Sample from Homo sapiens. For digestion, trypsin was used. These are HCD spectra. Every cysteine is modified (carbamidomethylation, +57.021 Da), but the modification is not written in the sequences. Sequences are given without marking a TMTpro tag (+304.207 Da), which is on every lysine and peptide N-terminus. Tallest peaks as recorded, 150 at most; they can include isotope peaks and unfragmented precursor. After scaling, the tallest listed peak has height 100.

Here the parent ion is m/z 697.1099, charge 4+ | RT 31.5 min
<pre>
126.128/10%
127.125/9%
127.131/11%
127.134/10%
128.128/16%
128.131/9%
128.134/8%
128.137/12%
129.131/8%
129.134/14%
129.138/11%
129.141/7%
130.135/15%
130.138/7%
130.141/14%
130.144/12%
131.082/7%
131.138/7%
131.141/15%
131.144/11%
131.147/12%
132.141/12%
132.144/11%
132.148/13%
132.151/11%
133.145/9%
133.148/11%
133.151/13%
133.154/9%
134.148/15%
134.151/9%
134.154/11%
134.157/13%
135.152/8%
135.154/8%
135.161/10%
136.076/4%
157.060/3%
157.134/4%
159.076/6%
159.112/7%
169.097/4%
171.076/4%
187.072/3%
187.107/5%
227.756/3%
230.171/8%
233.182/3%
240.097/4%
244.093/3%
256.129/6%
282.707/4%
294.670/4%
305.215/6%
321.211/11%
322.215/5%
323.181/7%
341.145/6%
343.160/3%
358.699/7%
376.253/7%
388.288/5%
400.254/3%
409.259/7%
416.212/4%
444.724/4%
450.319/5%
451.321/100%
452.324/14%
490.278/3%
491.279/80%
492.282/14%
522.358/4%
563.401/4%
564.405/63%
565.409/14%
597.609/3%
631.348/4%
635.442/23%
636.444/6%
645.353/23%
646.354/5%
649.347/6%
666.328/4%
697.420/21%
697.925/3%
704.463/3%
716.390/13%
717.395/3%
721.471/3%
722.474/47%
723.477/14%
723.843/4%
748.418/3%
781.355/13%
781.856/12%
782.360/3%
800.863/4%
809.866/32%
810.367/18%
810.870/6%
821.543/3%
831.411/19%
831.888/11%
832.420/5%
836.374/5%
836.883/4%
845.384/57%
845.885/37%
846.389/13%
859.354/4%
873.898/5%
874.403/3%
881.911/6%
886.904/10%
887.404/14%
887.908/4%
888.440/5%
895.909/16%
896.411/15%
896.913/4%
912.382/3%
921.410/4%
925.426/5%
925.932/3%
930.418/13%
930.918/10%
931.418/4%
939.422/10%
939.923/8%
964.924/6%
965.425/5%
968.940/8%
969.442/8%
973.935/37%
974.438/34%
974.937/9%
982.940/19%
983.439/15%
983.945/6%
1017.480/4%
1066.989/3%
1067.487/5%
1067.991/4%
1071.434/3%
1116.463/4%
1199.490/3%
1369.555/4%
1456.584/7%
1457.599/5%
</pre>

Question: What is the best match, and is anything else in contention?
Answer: ADPGADGEASRDDGATSSVSALK
Confidence in the match: firm

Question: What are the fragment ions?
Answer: 451.321 [y1], 491.279 [b2], 564.405 [y2], 845.384 [b15 2+], 722.474 [y4], 973.935 [b18-H2O 2+], 845.885 [b15 2+ iso1], 974.438 [b18-H2O 2+ iso1], 809.866 [b14 2+], 635.442 [y3], 645.353 [b4], 831.411 [b6], 982.940 [b18 2+], 810.367 [b14 2+ iso1], 128.128 [tag reporter], 895.909 [b16 2+], 131.141 [tag reporter], 983.439 [b18 2+ iso1], 130.135 [tag reporter], 896.411 [b16 2+ iso1], 134.148 [tag reporter], 129.134 [tag reporter], 130.141 [tag reporter], 723.477 [y4 iso1], 452.324 [y1 iso1], 492.282 [b2 iso1], 887.404 [b16-NH3 2+], 565.409 [y2 iso1], 781.355 [b13 2+], 132.148 [tag reporter], 846.389 [b15 2+ iso2], 134.157 [tag reporter], 716.390 [b5], 133.151 [tag reporter], 930.418 [b17-H2O 2+], 131.147 [tag reporter], 781.856 [b13 2+ iso1], 128.137 [tag reporter], 130.144 [tag reporter], 132.141 [tag reporter], 132.151 [tag reporter], 133.148 [tag reporter], 134.154 [tag reporter], 127.131 [tag reporter], 132.144 [tag reporter], 131.144 [tag reporter], 129.138 [tag reporter], 886.904 [b16-H2O 2+], 126.128 [tag reporter], 135.161 [tag reporter], 939.422 [b17 2+], 930.918 [b17-H2O 2+ iso1], 127.134 [tag reporter], 133.145 [tag reporter], 128.131 [tag reporter], 127.125 [tag reporter], 974.937 [b18-H2O 2+ iso2], 134.151 [tag reporter], 133.154 [tag reporter], 135.152 [tag reporter], 135.154 [tag reporter], 939.923 [b17 2+ iso1], 128.134 [tag reporter], 129.131 [tag reporter], 376.253 [b1], 130.138 [tag reporter], 129.141 [tag reporter], 159.112 [internal-SV-CO], 131.138 [tag reporter], 131.082 [internal-AS-CO], 810.870 [b14 2+ iso2], 983.945 [b18 2+ iso2], 305.215 [intact tag], 159.076 [internal-AS], 341.145 [internal-DPGA], 636.444 [y3 iso1], 1067.487 [b20-NH3 2+], 832.420 [b6 iso1], 888.440 [b7], 646.354 [b4 iso1], 187.107 [internal-SV], 836.374 [b15-H2O 2+], 1017.480 [b8], 169.097 [internal-SV-H2O], 887.908 [b16-NH3 2+ iso1], 836.883 [b15-H2O 2+ iso1], 800.863 [b14-H2O 2+], 931.418 [b17-H2O 2+ iso2], 282.707 [y2 2+], 896.913 [b16 2+ iso2], 723.843 [b12 2+], 666.328 [b11 2+], 1067.991 [b20-NH3 2+ iso1], 704.463 [y4-H2O], 717.395 [b5 iso1], 187.072 [internal-AD], 821.543 [y5], 782.360 [b13 2+ iso2], 1066.989 [b20-H2O 2+], 244.093 [internal-GAD]